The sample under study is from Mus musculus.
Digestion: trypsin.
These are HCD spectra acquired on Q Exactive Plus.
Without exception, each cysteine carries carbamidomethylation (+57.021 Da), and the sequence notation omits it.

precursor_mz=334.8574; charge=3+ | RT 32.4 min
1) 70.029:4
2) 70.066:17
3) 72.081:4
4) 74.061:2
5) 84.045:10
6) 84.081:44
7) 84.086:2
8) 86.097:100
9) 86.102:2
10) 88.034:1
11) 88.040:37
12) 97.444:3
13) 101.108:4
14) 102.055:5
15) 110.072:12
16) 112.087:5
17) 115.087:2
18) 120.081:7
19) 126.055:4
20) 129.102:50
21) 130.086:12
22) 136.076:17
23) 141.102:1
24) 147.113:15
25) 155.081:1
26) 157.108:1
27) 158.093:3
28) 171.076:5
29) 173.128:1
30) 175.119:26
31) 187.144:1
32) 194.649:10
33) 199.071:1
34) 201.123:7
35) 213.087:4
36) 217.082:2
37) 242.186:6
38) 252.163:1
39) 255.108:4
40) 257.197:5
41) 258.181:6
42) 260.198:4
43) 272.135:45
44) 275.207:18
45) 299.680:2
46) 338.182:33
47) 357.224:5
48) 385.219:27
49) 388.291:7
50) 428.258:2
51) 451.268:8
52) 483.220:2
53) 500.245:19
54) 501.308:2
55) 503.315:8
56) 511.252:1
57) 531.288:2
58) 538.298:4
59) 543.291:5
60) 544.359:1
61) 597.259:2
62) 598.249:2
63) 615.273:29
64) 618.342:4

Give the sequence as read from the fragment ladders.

Precursor at m/z 334.8574 and 3+, hence neutral mass 1001.550 Da.

y ions read from the C-terminal end; the starting point is water plus a proton (19.018):
y1 147.113: +128.095 = K
y2 275.207: +128.094 = K
y3 388.291: +113.084 = L/I
y4 503.315: +115.024 = D
y5 618.342: +115.027 = D
Whole peptide (MH+) minus the last y ion: 384.22 = residues left unassigned

b series read N-terminus first; origin at a proton (1.007):
b2 272.135: +271.128 = a mass that would fit D + R
b3 385.219: +113.084 = L/I
b4 500.245: +115.026 = D
b5 615.273: +115.028 = D
From the final b ion to the whole peptide (MH+ minus water): 369.27 = residues left unassigned

Result: (271.128 Da)LDDLKK, incomplete where a mass is shown. L stands for leucine or isoleucine, which have the same mass.

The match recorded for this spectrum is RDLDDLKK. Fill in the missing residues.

- RD: calculated 271.128, observed 271.128
Whole peptide: calculated 1001.551 Da, measured 1001.550.

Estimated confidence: very high
Interpreted peaks: 86.097: imm L/I, 129.102: y1-H2O, 272.135: b2, 84.081: imm K-NH3, 88.040: imm D, 615.273: b5, 385.219: b3, 500.245: b4, 275.207: y2, 147.113: y1, 130.086: y1-NH3, 194.649: y3++, 503.315: y4, 388.291: y3, 242.186: int. LK, 258.181: y2-NH3, 112.087: imm R-NH3, 357.224: a3, 257.197: y2-H2O, 101.108: imm K, 618.342: y5, 255.108: b2-NH3, 483.220: b4-NH3, 598.249: b5-NH3, 74.061: y1++, 597.259: b5-H2O, 252.163: y4++